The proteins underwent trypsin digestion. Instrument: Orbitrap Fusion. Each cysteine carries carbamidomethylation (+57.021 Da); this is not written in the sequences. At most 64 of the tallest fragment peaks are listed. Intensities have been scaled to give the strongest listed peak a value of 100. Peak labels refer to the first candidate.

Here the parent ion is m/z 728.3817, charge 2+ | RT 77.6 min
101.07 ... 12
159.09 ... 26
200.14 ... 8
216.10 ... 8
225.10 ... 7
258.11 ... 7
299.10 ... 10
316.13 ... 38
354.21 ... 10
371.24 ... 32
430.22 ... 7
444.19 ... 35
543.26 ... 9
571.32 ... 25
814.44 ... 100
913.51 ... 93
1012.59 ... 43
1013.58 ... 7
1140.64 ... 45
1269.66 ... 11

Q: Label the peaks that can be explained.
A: 371.24 (y(3) +PVR); 571.32 (y(5) +AE); 814.44 (y(8) +SGV); 913.51 (y(9) +V); 1012.59 (y(10) +V); 1140.64 (y(11) +Q); 1269.66 (y(12) +E); 316.13 (b(2) +WE); 444.19 (b(3) +Q); 543.26 (b(4) +V); 354.21 (y(3)-NH3); 258.11 (EQ internal); 101.07 (immonium Q); 159.09 (immonium W)

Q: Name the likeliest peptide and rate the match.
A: WEQVVSGVAEPVR [very high]

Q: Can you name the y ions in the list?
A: y3, y5, y8, y9, y10, y11 and y12.

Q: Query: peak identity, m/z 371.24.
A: At m/z 371.24: y(3), corresponding to the last 3 residues (PVR), charge 1+.

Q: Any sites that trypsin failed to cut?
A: No.

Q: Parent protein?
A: Importin N-terminal domain-containing protein (CHLRE_12g520550v5, A0A2K3D415), residues 936 to 948.